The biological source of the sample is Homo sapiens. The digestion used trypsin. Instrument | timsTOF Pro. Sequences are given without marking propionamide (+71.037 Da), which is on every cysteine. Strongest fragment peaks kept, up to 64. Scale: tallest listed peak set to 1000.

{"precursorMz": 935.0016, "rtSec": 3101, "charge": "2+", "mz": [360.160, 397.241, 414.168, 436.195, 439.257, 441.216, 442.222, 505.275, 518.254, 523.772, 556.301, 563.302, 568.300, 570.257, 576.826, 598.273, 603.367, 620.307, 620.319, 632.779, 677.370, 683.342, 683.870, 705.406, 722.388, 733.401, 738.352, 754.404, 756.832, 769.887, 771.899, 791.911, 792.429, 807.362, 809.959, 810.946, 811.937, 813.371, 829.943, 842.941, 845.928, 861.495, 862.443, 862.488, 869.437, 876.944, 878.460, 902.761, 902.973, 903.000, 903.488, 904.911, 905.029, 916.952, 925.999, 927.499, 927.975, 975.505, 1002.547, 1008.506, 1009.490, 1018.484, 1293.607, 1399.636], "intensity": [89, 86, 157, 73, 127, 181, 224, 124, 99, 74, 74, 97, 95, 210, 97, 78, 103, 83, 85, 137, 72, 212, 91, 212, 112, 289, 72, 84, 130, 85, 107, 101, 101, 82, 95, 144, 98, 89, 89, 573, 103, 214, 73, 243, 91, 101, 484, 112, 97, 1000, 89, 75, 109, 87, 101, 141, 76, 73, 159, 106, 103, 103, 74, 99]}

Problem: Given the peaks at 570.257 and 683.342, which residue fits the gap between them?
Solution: The spacing of 113.085 matches leucine or isoleucine (L/I), whose residue mass is 113.084.

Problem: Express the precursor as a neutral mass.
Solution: 1867.989 Da = 2 × (m/z − 1.00728).

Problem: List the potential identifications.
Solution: IAPSGHGLKPLDIEFM(+15.99)K [very strong, 99%]

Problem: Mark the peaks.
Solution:
ion	m/z
precursor-CH4SO²⁺	903.000
y15²⁺	842.941
y16²⁺	878.460
b8	733.401
b9	861.495
y5	683.342
a8	705.406
y4	570.257
y3	441.216
y15-CH4SO²⁺	810.946
int PLDI	439.257
y12²⁺	722.388
y8	1008.506
precursor-H2O²⁺	925.999
b6	563.302
int PLDIE	568.300
b7	620.319
int PSGHG	436.195

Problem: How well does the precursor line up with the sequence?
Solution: With a calculated m/z of 935.0006, the error comes to +1.1 ppm.

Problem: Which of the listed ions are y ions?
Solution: y3, y4, y5, y8, y12, y15 and y16.

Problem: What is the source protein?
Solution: Septin-7 (SEPTIN7, Q16181), residues 165 to 181.